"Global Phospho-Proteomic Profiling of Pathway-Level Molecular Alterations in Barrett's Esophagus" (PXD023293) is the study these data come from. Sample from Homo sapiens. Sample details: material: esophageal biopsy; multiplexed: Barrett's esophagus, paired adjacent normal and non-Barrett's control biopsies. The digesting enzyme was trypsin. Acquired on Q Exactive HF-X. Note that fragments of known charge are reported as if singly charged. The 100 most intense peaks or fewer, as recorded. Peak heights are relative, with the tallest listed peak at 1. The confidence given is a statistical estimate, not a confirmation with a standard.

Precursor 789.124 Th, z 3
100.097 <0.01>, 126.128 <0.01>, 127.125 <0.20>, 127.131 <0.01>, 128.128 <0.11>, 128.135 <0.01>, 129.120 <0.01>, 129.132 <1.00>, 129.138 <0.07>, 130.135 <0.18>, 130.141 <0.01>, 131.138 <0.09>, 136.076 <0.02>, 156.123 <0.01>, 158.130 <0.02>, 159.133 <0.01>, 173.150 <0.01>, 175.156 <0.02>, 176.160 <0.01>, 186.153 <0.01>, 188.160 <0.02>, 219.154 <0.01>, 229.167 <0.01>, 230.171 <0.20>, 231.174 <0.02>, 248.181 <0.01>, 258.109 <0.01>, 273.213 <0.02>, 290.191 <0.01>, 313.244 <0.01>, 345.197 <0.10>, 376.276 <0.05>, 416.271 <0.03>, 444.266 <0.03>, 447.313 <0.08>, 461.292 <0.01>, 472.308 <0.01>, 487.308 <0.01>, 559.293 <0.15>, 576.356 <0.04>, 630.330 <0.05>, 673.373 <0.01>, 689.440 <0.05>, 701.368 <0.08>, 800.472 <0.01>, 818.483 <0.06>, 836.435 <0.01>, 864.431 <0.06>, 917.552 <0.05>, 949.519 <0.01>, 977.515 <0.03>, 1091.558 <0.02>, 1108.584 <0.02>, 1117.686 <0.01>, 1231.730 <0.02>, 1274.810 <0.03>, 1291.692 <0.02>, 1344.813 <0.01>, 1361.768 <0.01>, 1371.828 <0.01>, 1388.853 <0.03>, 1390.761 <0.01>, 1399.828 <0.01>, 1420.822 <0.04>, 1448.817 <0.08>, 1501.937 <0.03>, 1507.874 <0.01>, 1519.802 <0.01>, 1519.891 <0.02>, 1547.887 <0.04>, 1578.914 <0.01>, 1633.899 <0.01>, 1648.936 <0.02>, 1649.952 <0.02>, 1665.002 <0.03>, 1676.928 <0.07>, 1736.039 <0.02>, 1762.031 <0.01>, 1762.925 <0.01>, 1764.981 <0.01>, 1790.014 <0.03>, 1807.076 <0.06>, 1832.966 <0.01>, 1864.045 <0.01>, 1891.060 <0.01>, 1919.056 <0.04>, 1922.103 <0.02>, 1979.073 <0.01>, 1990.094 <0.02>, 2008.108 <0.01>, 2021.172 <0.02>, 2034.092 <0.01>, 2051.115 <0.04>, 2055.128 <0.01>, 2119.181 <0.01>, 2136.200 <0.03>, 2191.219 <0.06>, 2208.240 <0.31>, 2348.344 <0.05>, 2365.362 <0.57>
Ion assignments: 129.13 is reporter, 2365.36 is precursor, 230.17 is tag ion, 127.13 is reporter, 130.14 is reporter, 559.29 is b3, 128.13 is reporter, 345.20 is b1, 131.14 is reporter, 1448.82 is b9, 701.37 is b5, 447.31 is y2, 129.14 is reporter, 1676.93 is b11, 818.48 is y5, 1807.08 is y12, 864.43 is b6, 376.28 is y1, 689.44 is y4, 630.33 is b4, 917.55 is y6, 1919.06 is b13, 576.36 is y3, 1420.82 is a9, 1547.89 is b10, 1388.85 is y8, 977.52 is b7, 444.27 is b2, 1790.01 is b12, 1274.81 is y7, 1501.94 is y9, 1665.00 is y10, 416.27 is a2, 1649.95 is a11 13C, 1091.56 is b8, 2021.17 is y14, 1519.89 is a10, 1922.10 is y13, 1648.94 is a11, 1736.04 is y11, 1990.09 is b14, 136.08 is immonium Y, 231.17 is tag ion 13C, 673.37 is a5, 836.44 is a6, 800.47 is y5-H2O, 127.13 is reporter, 126.13 is reporter, 128.14 is reporter, 130.14 is reporter, 1891.06 is a13, 258.11 is int(DAA), 1371.83 is y8-NH3, 949.52 is a7, 472.31 is int(NK[+229.1629])
Best hit: [+229.1629]-DVDAAYLNK[+229.1629]VELEAK[+229.1629] 0.99
Mods: a TMT 6/10/11-plex tag on the N-terminus, a TMT 6/10/11-plex tag on K9 and a TMT 6/10/11-plex tag on K15
Molecular formula: C98[13C]12H180N21[15N]3O32
Calculated mass: 2364.3509 Da
Intensity explained: 82%
Bonds covered: 14 of 14
Taxon: Homo sapiens